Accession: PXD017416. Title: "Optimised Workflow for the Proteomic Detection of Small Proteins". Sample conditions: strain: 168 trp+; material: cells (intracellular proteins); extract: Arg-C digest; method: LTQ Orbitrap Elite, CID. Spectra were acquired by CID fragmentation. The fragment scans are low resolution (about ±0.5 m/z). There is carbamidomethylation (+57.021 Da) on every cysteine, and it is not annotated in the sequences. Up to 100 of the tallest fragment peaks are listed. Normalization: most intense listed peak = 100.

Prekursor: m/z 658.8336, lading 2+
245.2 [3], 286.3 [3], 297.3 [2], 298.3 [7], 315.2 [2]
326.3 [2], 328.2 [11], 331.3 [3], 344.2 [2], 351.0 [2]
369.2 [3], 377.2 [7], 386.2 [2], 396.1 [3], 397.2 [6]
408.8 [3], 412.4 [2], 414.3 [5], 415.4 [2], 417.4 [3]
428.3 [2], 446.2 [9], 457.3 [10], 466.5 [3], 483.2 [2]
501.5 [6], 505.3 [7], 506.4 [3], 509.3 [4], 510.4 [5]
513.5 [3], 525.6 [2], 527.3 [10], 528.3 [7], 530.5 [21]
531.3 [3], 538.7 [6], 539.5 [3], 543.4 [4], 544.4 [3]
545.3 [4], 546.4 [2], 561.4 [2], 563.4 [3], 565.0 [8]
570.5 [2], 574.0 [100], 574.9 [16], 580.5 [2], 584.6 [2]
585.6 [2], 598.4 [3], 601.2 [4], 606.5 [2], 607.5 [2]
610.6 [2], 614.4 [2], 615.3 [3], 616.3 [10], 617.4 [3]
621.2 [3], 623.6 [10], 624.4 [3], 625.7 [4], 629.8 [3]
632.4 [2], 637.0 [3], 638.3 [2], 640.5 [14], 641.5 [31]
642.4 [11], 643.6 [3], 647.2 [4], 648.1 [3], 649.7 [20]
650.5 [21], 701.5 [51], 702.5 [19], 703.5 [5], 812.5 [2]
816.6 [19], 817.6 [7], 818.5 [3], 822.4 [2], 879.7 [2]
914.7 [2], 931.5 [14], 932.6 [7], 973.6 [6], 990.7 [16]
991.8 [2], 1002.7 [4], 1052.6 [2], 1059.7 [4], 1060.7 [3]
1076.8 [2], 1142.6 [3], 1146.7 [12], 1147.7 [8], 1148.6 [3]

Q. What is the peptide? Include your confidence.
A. AVSGADDPVKMAR, 99%

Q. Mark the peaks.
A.
- b4-H2O, 297.3
- b4, 315.2
- y3, 377.2
- b5, 386.2
- y8-H2O 2+, 457.3
- b6-H2O, 483.2
- y4, 505.3
- y4 isotope, 506.4
- y10 2+, 530.5
- y11 2+, 574.0
- b7, 616.3
- b7 isotope, 617.4
- y12 2+, 623.6
- precursor-H2O 2+, 649.7
- y6, 701.5
- y6 isotope, 702.5
- b9, 812.5
- y7, 816.6
- y7 isotope, 817.6
- y8, 931.5
- y8 isotope, 932.6
- b12, 1142.6
- y11, 1146.7
- y11 isotope, 1147.7

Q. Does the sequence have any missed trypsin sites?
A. 1 skipped, after K10.

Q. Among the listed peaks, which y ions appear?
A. y3, y4, y6, y7, y8, y10, y11 and y12.